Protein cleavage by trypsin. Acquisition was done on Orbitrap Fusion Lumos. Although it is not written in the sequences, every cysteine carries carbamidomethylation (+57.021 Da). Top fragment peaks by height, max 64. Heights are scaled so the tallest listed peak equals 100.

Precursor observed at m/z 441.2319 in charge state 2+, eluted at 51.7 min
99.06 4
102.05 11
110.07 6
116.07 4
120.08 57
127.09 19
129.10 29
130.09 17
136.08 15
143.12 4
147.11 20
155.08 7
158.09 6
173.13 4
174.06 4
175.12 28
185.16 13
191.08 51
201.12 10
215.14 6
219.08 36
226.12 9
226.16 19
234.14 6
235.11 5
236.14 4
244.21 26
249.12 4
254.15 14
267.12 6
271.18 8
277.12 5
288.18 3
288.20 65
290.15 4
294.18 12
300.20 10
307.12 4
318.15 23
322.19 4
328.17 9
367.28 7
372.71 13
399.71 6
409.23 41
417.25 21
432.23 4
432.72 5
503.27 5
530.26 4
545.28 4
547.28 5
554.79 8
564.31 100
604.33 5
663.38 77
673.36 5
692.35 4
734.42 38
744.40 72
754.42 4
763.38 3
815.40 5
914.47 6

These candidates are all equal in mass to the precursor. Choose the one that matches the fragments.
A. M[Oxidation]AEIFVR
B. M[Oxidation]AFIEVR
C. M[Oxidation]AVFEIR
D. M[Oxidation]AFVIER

Candidate C.

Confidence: very strong, 99%
Ions assigned: {"102.05": "imm(E)", "120.08": "imm(F)", "155.08": "b2-64", "158.09": "y1-17", "175.12": "y1", "191.08": "a2", "219.08": "b2", "249.12": "FE-28 internal", "254.15": "b3-64", "271.18": "y2-17", "277.12": "FE internal", "288.20": "y2", "290.15": "a3", "318.15": "b3", "409.23": "parent-64^2", "417.25": "y3", "432.23": "parent-18^2", "432.72": "parent-17^2", "530.26": "b5-64", "547.28": "y4-17", "564.31": "y4", "663.38": "y5", "734.42": "y6"}